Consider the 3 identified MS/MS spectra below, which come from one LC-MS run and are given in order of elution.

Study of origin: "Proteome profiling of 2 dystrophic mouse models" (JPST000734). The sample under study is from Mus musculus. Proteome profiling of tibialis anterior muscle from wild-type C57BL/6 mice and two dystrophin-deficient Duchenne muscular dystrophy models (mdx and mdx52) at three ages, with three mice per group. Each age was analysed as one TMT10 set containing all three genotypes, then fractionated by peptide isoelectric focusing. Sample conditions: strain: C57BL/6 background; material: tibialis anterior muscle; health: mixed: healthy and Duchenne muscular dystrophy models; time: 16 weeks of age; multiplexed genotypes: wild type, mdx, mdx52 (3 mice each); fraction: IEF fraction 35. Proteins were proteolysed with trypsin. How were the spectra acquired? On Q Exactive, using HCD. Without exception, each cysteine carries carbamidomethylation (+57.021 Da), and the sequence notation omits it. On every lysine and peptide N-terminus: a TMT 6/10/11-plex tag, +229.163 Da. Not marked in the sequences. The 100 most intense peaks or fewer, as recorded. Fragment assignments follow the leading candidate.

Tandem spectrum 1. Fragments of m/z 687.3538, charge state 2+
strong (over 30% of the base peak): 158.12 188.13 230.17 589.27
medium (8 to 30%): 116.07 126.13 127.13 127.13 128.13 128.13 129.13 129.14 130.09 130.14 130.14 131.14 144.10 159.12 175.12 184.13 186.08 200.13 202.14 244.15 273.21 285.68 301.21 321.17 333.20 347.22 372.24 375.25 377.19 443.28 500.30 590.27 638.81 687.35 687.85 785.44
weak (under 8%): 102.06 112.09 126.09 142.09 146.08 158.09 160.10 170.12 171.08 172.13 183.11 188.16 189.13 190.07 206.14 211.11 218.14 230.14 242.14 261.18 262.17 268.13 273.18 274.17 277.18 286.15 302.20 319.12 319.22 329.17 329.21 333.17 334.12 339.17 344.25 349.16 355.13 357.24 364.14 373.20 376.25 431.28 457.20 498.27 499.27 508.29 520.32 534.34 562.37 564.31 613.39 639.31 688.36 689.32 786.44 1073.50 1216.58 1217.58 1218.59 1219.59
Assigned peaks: 102.06 imm E; 112.09 imm R-NH3; 126.13 tag reporter; 127.13 tag reporter; 127.13 tag reporter; 128.13 tag reporter; 128.13 tag reporter; 129.13 tag reporter; 129.14 tag reporter; 130.14 tag reporter; 130.14 tag reporter; 131.14 tag reporter; 158.09 y1-NH3+; 175.12 y1+; 230.17 intact tag; 273.21 a1+; 286.15 y2-H2O+; 301.21 b1+; 344.25 a2+; 372.24 b2+; 443.28 b3+; 500.30 b4+; 589.27 y7+; 590.27 y7+ iso1; 613.39 b5+; 687.35 precursor++; 687.85 precursor++ iso1; 688.36 precursor++ iso2; 785.44 b7+; 786.44 b7+ iso1; 1073.50 y13+
Candidate: AAAGLGDGGGGGER
ID confidence: 99%
Lower-ranked matches: nothing close
Modifications: only the fixed ones | Share of listed intensity explained: 41%

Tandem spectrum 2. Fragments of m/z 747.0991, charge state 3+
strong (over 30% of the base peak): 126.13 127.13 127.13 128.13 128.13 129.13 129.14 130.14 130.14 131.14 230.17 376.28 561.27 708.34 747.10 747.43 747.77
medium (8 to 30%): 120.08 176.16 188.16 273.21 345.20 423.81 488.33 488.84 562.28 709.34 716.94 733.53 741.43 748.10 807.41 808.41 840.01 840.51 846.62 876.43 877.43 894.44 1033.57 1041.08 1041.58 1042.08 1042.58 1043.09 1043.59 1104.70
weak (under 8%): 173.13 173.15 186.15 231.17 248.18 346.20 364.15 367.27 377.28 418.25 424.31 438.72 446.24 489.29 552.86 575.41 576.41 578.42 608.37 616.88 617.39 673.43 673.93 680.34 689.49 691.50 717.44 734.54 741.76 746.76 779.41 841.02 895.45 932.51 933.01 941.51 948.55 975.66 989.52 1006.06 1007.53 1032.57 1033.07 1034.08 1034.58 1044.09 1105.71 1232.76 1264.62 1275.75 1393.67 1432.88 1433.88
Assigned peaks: 120.08 imm F; 126.13 tag reporter; 127.13 tag reporter; 127.13 tag reporter; 128.13 tag reporter; 128.13 tag reporter; 129.13 tag reporter; 129.14 tag reporter; 130.14 tag reporter; 130.14 tag reporter; 131.14 tag reporter; 230.17 intact tag; 231.17 intact tag iso1; 345.20 b1+; 346.20 b1+ iso1; 364.15 int TDF; 367.27 y2++; 376.28 y1+; 377.28 y1+ iso1; 418.25 a2+; 423.81 y3++; 424.31 y3++ iso1; 446.24 b2+; 488.33 y4++; 488.84 y4++ iso1; 552.86 y5++; 561.27 b3+; 562.28 b3+ iso1; 608.37 y6-NH3++; 616.88 y6++; 617.39 y6++ iso1; 673.43 y7++; 673.93 y7++ iso1; 680.34 a4+; 708.34 b4+; 709.34 b4+ iso1; 716.94 y8++; 717.44 y8++ iso1; 733.53 y2+; 734.54 y2+ iso1; 741.43 precursor-NH3+++; 741.76 precursor-NH3+++ iso1; 747.10 precursor+++; 747.43 precursor+++ iso1; 747.77 precursor+++ iso2; 748.10 precursor+++ iso3; 779.41 a5+; 807.41 b5+; 808.41 b5+ iso1; 840.01 y10++; 840.51 y10++ iso1; 841.02 y10++ iso2; 846.62 y3+; 876.43 b6-H2O+; 877.43 b6-H2O+ iso1; 894.44 b6+; 895.45 b6+ iso1; 932.51 b12++; 933.01 b12++ iso1; 975.66 y4+; 989.52 b7-H2O+; 1007.53 b7+; 1104.70 y5+; 1105.71 y5+ iso1; 1232.76 y6+; 1264.62 b9+; 1393.67 b10+; 1432.88 y8+; 1433.88 y8+ iso1
Candidate: DTDFVSLQEELKK
ID confidence: 99%
Lower-ranked matches: nothing close
Modifications: only the fixed ones | Share of listed intensity explained: 85%

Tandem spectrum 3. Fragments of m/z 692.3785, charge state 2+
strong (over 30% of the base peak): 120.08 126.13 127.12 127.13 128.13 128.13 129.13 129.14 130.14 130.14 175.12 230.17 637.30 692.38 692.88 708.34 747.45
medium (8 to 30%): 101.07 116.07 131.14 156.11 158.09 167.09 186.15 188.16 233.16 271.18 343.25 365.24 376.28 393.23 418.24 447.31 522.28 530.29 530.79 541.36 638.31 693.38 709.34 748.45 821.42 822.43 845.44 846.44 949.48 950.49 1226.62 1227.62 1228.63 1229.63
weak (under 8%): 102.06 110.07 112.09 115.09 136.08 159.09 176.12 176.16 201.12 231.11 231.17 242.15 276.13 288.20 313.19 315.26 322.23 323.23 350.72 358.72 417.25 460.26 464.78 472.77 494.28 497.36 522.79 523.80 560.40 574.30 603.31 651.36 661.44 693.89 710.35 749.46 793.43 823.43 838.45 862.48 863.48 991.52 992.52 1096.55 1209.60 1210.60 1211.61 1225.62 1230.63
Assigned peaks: 101.07 imm Q; 102.06 imm E; 112.09 imm R-NH3; 120.08 imm F; 126.13 tag reporter; 127.12 tag reporter; 127.13 tag reporter; 128.13 tag reporter; 128.13 tag reporter; 129.13 tag reporter; 129.14 tag reporter; 130.14 tag reporter; 130.14 tag reporter; 131.14 tag reporter; 136.08 imm Y; 158.09 y1-NH3+; 175.12 y1+; 176.12 y1+ iso1; 230.17 intact tag; 231.17 intact tag iso1; 242.15 int IQ; 271.18 y2-NH3+; 276.13 int QF; 288.20 y2+; 313.19 int AIQ; 365.24 a1+; 393.23 b1+; 418.24 y3-NH3+; 460.26 int AIQF; 494.28 a2+; 522.28 b2+; 637.30 b3+; 638.31 b3+ iso1; 692.38 precursor++; 692.88 precursor++ iso1; 693.38 precursor++ iso2; 708.34 b4+; 709.34 b4+ iso1; 710.35 b4+ iso2; 747.45 y6+; 748.45 y6+ iso1; 749.46 y6+ iso2; 793.43 a5+; 821.42 b5+; 822.43 b5+ iso1; 823.43 b5+ iso2; 862.48 y7+; 863.48 y7+ iso1; 949.48 b6+; 950.49 b6+ iso1; 991.52 y8+; 992.52 y8+ iso1; 1096.55 b7+
Candidate: YEDAIQFIR
ID confidence: 99%
Lower-ranked matches: nothing close
Modifications: only the fixed ones | Share of listed intensity explained: 78%